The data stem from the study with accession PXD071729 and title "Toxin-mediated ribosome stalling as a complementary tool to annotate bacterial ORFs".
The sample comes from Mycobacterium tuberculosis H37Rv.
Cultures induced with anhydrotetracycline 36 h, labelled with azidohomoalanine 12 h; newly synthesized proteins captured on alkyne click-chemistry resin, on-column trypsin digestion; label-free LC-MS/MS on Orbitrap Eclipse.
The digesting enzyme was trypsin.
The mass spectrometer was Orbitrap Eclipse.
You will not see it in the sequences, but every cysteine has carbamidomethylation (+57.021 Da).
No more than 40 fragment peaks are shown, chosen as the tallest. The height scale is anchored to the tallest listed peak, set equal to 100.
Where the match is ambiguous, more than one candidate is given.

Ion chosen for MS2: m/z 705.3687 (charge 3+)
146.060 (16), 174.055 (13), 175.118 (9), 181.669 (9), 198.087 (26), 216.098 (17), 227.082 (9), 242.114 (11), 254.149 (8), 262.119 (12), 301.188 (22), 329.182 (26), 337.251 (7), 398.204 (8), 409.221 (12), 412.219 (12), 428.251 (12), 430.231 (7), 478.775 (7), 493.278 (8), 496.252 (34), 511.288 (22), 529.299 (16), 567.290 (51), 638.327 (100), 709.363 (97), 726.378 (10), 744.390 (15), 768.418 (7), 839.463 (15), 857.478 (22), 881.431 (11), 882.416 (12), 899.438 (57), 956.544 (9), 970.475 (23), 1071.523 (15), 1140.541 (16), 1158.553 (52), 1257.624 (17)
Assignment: ASGLTVSQLVSTAW[+3.9949]AAASSFR, probability 0.90
Modified residues: oxidation to kynurenine on W14
Molecular formula: C92H148N26O31
Precursor mass error: +1.8 ppm
Matched intensity: 88%
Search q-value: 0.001
Stretches of unproven order: A1-G3, S7-Q8, S19-F20
Fragment assignments:
- y1, 175.118
- y3, 409.221
- y4, 496.252
- y5, 567.290
- y6, 638.327
- y7, 709.363
- y8, 899.438
- y9, 970.475
- y10, 1071.523
- y11, 1158.553
- y12, 1257.624
- b3, 216.098
- b4, 329.182
- b5, 430.231
- b6, 529.299
- b8, 744.390
- b9, 857.478
- b10, 956.544
- y8-H2O, 881.431
- y8-NH3, 882.416
- y11-H2O, 1140.541
- b3-H2O, 198.087
- b5-H2O, 412.219
- b6-H2O, 511.288
- b8-H2O, 726.378
- b9-H2O, 839.463
- a4, 301.188
- int(AW[+3.9949]), 262.119
- int(VSQL), 428.251